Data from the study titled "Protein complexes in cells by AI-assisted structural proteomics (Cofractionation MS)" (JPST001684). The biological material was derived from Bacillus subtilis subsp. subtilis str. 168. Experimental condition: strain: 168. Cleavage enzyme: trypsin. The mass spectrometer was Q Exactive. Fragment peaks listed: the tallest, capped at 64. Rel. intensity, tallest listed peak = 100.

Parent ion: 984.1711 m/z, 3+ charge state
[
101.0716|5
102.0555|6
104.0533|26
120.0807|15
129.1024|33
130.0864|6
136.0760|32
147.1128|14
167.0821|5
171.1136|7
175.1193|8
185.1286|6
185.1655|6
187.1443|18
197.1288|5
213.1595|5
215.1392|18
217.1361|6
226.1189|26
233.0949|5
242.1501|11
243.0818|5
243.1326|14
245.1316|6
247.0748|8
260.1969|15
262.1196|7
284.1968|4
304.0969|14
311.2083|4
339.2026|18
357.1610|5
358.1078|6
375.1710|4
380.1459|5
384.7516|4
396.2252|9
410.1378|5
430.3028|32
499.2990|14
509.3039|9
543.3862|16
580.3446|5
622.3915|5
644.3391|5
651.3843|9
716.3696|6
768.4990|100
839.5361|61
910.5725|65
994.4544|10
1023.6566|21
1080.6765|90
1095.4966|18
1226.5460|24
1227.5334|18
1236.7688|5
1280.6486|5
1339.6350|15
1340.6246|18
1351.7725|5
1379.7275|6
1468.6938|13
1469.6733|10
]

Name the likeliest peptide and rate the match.
KLLDDMYDTMLEMDGVGLAAPQIGILK (0.99)

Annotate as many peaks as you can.
- y7, 768.4990
- y11, 1080.6765
- y9, 910.5725
- y8, 839.5361
- y1-H2O, 129.1024
- imm. Y, 136.0760
- y4, 430.3028
- int PQ, 226.1189
- imm. M, 104.0533
- b10, 1226.5460
- y10, 1023.6566
- int PQI, 339.2026
- int LE-CO, 215.1392
- y3^2+, 187.1443
- b9, 1095.4966
- y5, 543.3862
- y2, 260.1969
- b11, 1339.6350
- y1, 147.1128
- int MDG, 304.0969
- int LE, 243.1326
- int QI, 242.1501
- b8, 994.4544
- int PQIG, 396.2252
- int DM, 247.0748
- int GL, 171.1136
- int LA, 185.1286
- imm. E, 102.0555
- int ML-CO, 217.1361
- b6, 716.3696
- int ML, 245.1316
- y1-NH3, 130.0864
- int YDT, 380.1459
- int PQIGIL, 622.3915
- int TM, 233.0949
- int DMY, 410.1378
- imm. Q, 101.0716
- y13, 1236.7688
- y7^2+, 384.7516
- int IGI, 284.1968

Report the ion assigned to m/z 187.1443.
The peak at m/z 187.1443 is assigned to y3^2+, which represents the last 3 residues (ILK), charge 2+.

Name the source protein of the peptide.
Peptide deformylase 1 (defA, P94462), residues 30 to 56.

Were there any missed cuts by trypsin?
Missed cleavages: 1; C-terminal to K1.

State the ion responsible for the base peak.
m/z 768.4990 represents y7, namely the last 7 residues (PQIGILK), charge 1+.